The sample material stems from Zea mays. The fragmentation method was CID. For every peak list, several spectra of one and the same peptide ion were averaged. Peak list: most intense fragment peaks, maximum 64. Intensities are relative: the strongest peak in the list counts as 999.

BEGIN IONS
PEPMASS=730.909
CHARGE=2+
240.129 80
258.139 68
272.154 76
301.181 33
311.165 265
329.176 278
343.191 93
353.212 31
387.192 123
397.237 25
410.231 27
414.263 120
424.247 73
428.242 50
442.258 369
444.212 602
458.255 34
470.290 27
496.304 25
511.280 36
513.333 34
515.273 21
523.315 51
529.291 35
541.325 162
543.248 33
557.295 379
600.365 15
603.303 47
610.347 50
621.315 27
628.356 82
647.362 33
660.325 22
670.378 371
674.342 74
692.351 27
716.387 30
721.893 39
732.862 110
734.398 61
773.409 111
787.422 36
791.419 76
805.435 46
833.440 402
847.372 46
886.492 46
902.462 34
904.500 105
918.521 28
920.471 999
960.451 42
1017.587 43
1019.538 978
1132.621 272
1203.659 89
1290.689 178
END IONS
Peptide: AVSAIVSYLLGPDR, 0.99
Mods: none
Formula: C66H109N17O20
Share of listed intensity explained: 86%
Bonds covered: 10 of 13
Order taken from the database: A1-V2, P12-R14
Marked peaks: b3-H2O 240.129; b3 258.139; int. SAI 272.154; a4 301.181; b4-H2O 311.165; b4 329.176; y3 387.192; a5 414.263; b5-H2O 424.247; b5 442.258; y4 444.212; a6 513.333; b6-H2O 523.315; b6 541.325; y5 557.295; a7 600.365; b7-H2O 610.347; b7 628.356; y6 670.378; precursor-H2O 2+ 721.893; b8-H2O 773.409; b8 791.419; y7 833.440; b9-H2O 886.492; y8-H2O 902.462; b9 904.500; y8 920.471; b10 1017.587; y9 1019.538; y10 1132.621; y11 1203.659; y12 1290.689